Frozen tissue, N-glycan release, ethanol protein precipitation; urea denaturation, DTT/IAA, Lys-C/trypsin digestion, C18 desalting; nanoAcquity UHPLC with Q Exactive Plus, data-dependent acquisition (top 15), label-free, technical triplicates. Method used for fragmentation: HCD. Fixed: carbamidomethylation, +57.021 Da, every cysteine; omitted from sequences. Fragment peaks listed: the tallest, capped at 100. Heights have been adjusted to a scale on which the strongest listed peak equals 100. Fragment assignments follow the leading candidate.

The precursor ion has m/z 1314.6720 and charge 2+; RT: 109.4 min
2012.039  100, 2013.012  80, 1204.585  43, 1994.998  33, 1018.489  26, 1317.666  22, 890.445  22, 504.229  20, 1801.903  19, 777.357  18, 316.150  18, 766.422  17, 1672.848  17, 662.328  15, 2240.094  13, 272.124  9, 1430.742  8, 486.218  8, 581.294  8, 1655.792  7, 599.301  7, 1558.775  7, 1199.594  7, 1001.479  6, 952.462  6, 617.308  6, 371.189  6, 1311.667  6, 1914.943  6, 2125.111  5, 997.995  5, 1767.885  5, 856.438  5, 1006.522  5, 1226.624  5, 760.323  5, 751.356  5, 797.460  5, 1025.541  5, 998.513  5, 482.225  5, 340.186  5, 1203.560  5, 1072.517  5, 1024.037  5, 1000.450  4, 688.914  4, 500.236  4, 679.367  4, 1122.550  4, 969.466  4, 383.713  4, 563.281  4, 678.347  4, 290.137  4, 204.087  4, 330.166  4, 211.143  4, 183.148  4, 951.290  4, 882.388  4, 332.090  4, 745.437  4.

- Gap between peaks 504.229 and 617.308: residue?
  Here the gap is 113.079, a match for leucine or isoleucine (L/I) with its residue mass of 113.084.

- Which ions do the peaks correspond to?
  183.15 -> internal LP-CO; 211.14 -> internal LP; 272.12 -> b3-H2O; 290.14 -> b3; 316.15 -> internal TVD; 340.19 -> internal PIE; 371.19 -> b4-H2O; 486.22 -> b5-H2O; 504.23 -> b5; 599.30 -> b6-H2O; 617.31 -> b6; 662.33 -> y5; 760.32 -> y6-NH3; 777.36 -> y6; 890.45 -> y7; 998.00 -> y16-NH3++; 1001.48 -> y8-NH3; 1006.52 -> y16++; 1018.49 -> y8; 1204.59 -> y9; 1311.67 -> b12; 1317.67 -> y10; 1430.74 -> y11; 1558.78 -> y12; 1655.79 -> y13-NH3; 1672.85 -> y13; 1801.90 -> y14; 1914.94 -> y15; 1995.00 -> y16-NH3; 2012.04 -> y16; 2125.11 -> y17; 2240.09 -> y18

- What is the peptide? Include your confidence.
  TSTVDLPIENQLLWQIDREMLN
P(correct): 0.99
Close rivals: nothing close

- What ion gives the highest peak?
  The identity of the m/z 2012.039 peak is y16: the last 16 residues (PIENQLLWQIDREMLN), charge 1+.

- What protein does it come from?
  Heat shock 70 kDa protein 4 (HSPA4, P34932), residues 574 to 595.

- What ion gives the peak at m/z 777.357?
  What appears at m/z 777.357 is y6, namely the last 6 residues (DREMLN), charge 1+.

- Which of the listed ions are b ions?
  b3, b5, b6 and b12.